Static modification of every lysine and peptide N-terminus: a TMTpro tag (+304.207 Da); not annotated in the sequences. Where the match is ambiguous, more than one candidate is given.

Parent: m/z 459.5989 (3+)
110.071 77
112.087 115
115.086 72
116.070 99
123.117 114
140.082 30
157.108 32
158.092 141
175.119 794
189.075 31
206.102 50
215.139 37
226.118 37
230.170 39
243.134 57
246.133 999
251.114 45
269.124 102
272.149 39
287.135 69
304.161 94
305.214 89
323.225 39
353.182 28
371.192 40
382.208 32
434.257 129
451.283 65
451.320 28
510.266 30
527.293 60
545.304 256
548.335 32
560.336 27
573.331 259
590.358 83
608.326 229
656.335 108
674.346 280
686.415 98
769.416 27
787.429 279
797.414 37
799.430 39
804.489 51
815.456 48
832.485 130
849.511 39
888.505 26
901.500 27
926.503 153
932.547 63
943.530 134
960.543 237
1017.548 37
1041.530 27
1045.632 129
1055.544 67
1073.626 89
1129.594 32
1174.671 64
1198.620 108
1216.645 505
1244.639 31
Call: ERLEQLER
Confidence: high
Modified residues: only the fixed ones
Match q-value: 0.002
Protein's organism: Mus musculus
Precursor neutral mass: 1375.775 Da
Stretches of unproven order: none
Peak labels:
R-NH3 immonium	112.087
y1-H2O	157.108
y1-NH3	158.092
y1	175.119
internal LE-CO	215.139
internal LE	243.134
y2-NH3	287.135
y2	304.161
intact tag	305.214
internal LEQ-H2O	353.182
internal LEQ	371.192
b1	434.257
y4-H2O	527.293
y4	545.304
b2-NH3	573.331
b2	590.358
y5-H2O	656.335
y5	674.346
b3-NH3	686.415
y6-H2O	769.416
y6	787.429
a4	804.489
b4-NH3	815.456
b4	832.485
y7-NH3	926.503
a5	932.547
y7	943.530
b5	960.543
a6	1045.632
b6	1073.626

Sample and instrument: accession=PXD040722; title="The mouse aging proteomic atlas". organism=Mus musculus. The sample: strain: C57BL/6J; genotype: wild type; mixed in run: ages 6, 15, 24 and 30 months. Digestion: trypsin. Instrument: Orbitrap Fusion Lumos.